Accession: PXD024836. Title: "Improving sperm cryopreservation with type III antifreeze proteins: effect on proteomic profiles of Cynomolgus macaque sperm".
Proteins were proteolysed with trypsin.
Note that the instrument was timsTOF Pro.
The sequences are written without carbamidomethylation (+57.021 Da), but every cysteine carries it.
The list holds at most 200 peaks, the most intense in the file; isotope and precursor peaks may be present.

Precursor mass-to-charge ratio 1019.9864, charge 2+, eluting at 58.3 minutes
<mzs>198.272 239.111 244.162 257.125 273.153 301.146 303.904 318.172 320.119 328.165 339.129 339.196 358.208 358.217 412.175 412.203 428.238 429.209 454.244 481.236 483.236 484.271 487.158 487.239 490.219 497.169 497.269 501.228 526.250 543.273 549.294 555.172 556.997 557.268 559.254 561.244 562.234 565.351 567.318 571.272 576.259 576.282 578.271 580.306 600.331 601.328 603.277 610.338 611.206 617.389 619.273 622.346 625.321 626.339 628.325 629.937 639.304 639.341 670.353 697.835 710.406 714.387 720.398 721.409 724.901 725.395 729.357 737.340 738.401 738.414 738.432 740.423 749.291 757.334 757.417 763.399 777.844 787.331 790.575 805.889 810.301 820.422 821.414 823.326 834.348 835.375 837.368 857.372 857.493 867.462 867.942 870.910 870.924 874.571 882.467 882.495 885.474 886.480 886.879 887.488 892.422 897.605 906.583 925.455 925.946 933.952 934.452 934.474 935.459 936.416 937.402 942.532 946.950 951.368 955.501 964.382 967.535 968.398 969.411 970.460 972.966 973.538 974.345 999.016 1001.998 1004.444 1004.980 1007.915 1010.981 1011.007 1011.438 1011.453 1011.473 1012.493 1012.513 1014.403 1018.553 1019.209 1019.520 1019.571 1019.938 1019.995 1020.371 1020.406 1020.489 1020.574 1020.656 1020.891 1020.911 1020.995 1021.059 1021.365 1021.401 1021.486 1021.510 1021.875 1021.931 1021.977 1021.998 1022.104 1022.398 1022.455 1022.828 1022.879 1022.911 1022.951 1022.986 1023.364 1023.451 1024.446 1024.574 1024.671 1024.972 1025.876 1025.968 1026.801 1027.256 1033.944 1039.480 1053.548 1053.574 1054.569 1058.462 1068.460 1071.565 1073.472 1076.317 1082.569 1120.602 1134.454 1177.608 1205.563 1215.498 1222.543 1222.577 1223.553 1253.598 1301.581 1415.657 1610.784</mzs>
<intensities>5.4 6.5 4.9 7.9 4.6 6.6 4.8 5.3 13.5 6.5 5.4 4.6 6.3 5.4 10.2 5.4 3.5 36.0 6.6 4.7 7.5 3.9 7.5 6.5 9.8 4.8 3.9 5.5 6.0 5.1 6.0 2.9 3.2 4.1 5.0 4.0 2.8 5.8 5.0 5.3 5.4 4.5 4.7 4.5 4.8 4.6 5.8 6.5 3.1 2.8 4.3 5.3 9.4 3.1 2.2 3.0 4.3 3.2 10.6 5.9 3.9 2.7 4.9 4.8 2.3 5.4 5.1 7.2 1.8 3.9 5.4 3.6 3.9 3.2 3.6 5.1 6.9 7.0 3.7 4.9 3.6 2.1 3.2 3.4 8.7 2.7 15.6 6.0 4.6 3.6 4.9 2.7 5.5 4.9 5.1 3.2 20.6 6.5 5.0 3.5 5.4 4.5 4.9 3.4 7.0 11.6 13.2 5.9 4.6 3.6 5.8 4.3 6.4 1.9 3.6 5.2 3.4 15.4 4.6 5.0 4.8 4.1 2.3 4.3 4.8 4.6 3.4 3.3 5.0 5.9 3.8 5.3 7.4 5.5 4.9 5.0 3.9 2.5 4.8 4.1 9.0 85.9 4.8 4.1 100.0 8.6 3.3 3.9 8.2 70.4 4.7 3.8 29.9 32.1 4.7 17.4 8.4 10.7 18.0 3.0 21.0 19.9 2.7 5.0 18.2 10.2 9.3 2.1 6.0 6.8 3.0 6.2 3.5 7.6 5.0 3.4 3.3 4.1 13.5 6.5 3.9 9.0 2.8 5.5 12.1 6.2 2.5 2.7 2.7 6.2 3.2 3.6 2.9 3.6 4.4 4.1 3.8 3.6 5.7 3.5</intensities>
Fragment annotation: 837.368 = y8; 968.398 = y9; 1301.581 = y12; 1610.784 = y15; 805.889 = y15^2+; 933.952 = y17^2+; 301.146 = b3; 429.209 = b4; 526.250 = b5; 625.321 = b6; 738.401 = b7; 885.474 = b8; 1071.565 = b10; 619.273 = y6-17; 951.368 = y9-17; 412.175 = b4-17; 720.398 = b7-18; 867.462 = b8-18; 1053.548 = b10-18; 273.153 = a3; 710.406 = a7; 1010.981 = precursor-18^2+; 1011.473 = precursor-17^2+; 886.480 = b8 isotope; 887.488 = b8 2nd isotope; 934.452 = y17^2+ isotope
Peptide matches:
* TAQQPVLFSVMNSSEAAMK | 90%
Mods: none
Molecular formula: C87H143N23O29S2
Precursor error: -13.8 ppm
Measured neutral mass: 2037.958 Da
Stretches of unproven order: T1-A2, S9-V10, N12-K19